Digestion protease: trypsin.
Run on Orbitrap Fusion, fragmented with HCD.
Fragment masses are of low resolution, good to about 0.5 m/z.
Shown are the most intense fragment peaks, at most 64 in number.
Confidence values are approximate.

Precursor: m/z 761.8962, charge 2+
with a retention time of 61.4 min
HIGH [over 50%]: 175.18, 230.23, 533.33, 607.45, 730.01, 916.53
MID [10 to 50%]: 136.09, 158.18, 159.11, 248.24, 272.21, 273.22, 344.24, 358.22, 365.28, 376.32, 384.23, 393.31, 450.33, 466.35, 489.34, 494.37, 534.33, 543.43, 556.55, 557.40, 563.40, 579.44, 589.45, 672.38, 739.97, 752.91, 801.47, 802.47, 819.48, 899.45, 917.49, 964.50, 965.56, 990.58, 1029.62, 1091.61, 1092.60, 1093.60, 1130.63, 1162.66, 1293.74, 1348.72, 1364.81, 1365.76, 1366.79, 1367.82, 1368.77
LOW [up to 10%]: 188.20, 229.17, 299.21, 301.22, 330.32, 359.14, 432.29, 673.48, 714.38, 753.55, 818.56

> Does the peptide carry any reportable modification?
Yes: a TMT 6/10/11-plex tag on the N-terminus.

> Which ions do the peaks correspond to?
- 175.18: y1 +R
- 432.29: y3 +AW
- 533.33: y4 +T
- 819.48: y7 +NGD
- 916.53: y8 +P
- 1029.62: y9 +L
- 1130.63: y10 +T
- 393.31: b1 +[+229.1629]-Y
- 494.37: b2 +T
- 607.45: b3 +L
- 818.56: b5 +PN
- 990.58: b7 +GD
- 1091.61: b8 +T
- 1162.66: b9 +A
- 1348.72: b10 +W
- 158.18: y1-NH3
- 899.45: y8-NH3
- 589.45: b3-H2O
- 365.28: a1
- 466.35: a2
- 579.44: a3
- 344.24: y2-NH3 or y6-H2O^2+
- 801.47: b5-NH3 or y7-H2O
- 752.91: parent-H2O^2+
- 136.09: imm(Y)
- 159.11: imm(W)
- 534.33: y4 isotope
- 917.49: y8 isotope

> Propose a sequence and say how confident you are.
[+229.1629]-YTLPNGDTAWR [99%]

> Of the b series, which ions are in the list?
b1, b2, b3, b5, b7, b8, b9 and b10.

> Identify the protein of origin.
von Willebrand factor A domain-containing protein 8 (VWA8, A3KMH1), residues 487 to 497.